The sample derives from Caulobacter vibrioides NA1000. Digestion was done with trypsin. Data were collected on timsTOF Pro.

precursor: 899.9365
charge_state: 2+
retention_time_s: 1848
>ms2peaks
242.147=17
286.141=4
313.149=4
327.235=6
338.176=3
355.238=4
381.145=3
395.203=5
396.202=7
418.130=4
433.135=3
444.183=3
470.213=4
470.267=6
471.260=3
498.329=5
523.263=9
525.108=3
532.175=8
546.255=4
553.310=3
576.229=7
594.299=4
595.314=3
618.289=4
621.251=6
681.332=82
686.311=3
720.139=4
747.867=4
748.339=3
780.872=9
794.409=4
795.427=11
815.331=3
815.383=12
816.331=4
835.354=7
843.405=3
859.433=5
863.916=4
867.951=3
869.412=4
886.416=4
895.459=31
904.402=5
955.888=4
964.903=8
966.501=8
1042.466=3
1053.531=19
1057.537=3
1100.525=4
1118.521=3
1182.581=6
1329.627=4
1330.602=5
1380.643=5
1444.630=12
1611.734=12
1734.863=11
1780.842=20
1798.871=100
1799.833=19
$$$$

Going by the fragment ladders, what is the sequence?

A precursor at m/z 899.9365 with charge 2+ means a neutral mass of 1797.858 Da.

y-ion series, C-terminus onward, starting at 19.018 (water plus a proton):
y2 338.176: +319.158 = a gap that fits R + Y (order open)
y3 395.203: +57.027 = G
y4 523.263: +128.060 = Q
y5 594.299: +71.036 = A
y6 681.332: +87.033 = S
y7 794.409: +113.077 = L/I
y8 895.459: +101.050 = T
y9 966.501: +71.042 = A
y10 1053.531: +87.030 = S
y11 1182.581: +129.050 = E
y12 1329.627: +147.046 = M(+15.99)
End of the y ladder to MH+: 469.24 = a gap of unknown composition

Reading the b ions from the N-terminus, with a proton (1.007) as the start:
b? 242.147: +241.140 = a gap that fits L/I + Q (order open)
b? 355.238: +113.091 = L/I
b? 470.267: +115.029 = D
b? 904.402: +434.135 = a gap of unknown composition
b? 1118.521: +214.119 = a gap that fits L/I + T (order open)

What the steps support is <gap 241.140>LDM(ox)ESATLSAQG<gap 319.158>; they leave the rest open. L stands for leucine or isoleucine, which have the same mass.

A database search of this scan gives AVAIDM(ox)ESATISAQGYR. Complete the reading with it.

241.140: AVA, 241.143 by calculation
319.158: YR, 319.164 by calculation
Whole peptide: calculated 1797.857 Da, measured 1797.858.

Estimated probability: 0.99
Ion assignments: b3 242.147, y2 338.176, b4 355.238, y3 395.203, b5 470.267, y4 523.263, y5 594.299, y6 681.332, y7 794.409, y8 895.459, b9 904.402, y9 966.501, y10 1053.531, b11-H2O 1100.525, b11 1118.521, y11 1182.581, y12 1329.627, y13-CH4SO 1380.643, y13 1444.630, y15-NH3 1611.734, prec 1798.871